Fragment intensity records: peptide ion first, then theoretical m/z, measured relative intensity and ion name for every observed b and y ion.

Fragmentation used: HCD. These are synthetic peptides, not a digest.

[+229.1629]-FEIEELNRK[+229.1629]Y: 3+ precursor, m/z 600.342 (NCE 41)
182.081 (3) (y1)
348.224 (4) (y3++)
377.239 (24) (b1)
405.245 (3) (y4++)
461.787 (28) (y5++)
506.281 (100) (b2)
526.309 (28) (y6++)
539.339 (43) (y2)
590.830 (5) (y7++)
619.365 (54) (b3)
630.843 (10) (b8++)
647.372 (19) (y8++)
711.893 (16) (y9++)
748.408 (76) (b4)
809.483 (3) (y4)
877.450 (60) (b5)
922.567 (4) (y5)
990.535 (10) (b6)
1051.610 (6) (y6)
1104.578 (9) (b7)
1180.652 (10) (y7)
1260.679 (3) (b8)
1293.736 (5) (y8)
1422.779 (3) (y9)

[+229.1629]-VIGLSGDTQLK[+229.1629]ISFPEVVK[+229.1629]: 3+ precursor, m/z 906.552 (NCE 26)
329.239 (67) (b1)
376.276 (60) (y1)
400.758 (3) (y5++)
442.323 (35) (b2)
475.344 (24) (y2)
499.344 (22) (b3)
574.413 (20) (y3)
612.428 (22) (b4)
699.460 (14) (b5)
703.455 (6) (y4)
752.979 (19) (y9++)
756.482 (3) (b6)
785.982 (82) (b11++)
800.508 (100) (y5)
809.521 (11) (y10++)
842.524 (56) (b12++)
871.509 (46) (b7)
873.550 (6) (y11++)
886.040 (54) (b13++)
924.074 (53) (y12++)
947.576 (25) (y6)
959.574 (44) (b14++)
972.556 (8) (b8)
981.587 (5) (y13++)
1010.098 (12) (y14++)
1034.608 (59) (y7)
1053.614 (24) (y15++)
1072.622 (25) (b16++)
1100.615 (14) (b9)
1110.156 (9) (y16++)
1122.156 (17) (b17++)
1138.667 (43) (y17++)
1147.692 (30) (y8)
1171.690 (17) (b18++)
1195.209 (51) (y18++)
1213.699 (11) (b10)
1504.950 (8) (y9)
1570.957 (4) (b11)
1918.141 (2) (b14)

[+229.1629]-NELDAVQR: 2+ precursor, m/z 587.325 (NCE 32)
175.119 (26) (y1)
303.178 (2) (y2)
344.213 (7) (b1)
402.246 (2) (y3)
473.283 (73) (y4)
586.340 (9) (b3)
588.310 (9) (y5)
701.367 (100) (b4)
772.404 (49) (b5)
830.437 (9) (y7)
871.472 (35) (b6)
999.531 (20) (b7)

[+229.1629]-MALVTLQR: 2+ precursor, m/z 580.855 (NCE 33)
175.119 (97) (y1)
303.178 (7) (y2)
361.211 (48) (b1)
416.262 (4) (y3)
432.248 (46) (b2)
517.309 (18) (y4)
545.332 (70) (b3)
616.378 (19) (y5)
644.400 (85) (b4)
729.462 (30) (y6)
745.448 (100) (b5)
800.499 (70) (y7)
858.532 (38) (b6)
986.591 (32) (b7)

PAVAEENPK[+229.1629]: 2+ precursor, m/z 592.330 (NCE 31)
169.097 (43) (b2)
268.166 (29) (b3)
339.203 (17) (b4)
376.276 (14) (y1)
468.245 (12) (b5)
473.328 (100) (y2)
508.285 (7) (y7++)
587.371 (27) (y3)
597.288 (14) (b6)
711.331 (9) (b7)
716.414 (26) (y4)
845.457 (25) (y5)
916.494 (33) (y6)
1015.562 (12) (y7)

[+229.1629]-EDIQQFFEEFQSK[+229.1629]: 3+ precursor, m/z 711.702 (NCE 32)
296.187 (2) (y3++)
369.721 (2) (y4++)
376.276 (48) (y1)
463.308 (100) (y2)
474.240 (15) (b2)
587.324 (32) (b3)
591.366 (60) (y3)
715.382 (37) (b4)
738.435 (44) (y4)
843.441 (85) (b5)
867.477 (21) (y5)
990.509 (75) (b6)
996.520 (23) (y6)
1137.578 (19) (b7)
1143.588 (14) (y7)
1290.657 (2) (y8)
1395.663 (15) (b9)
1542.731 (2) (b10)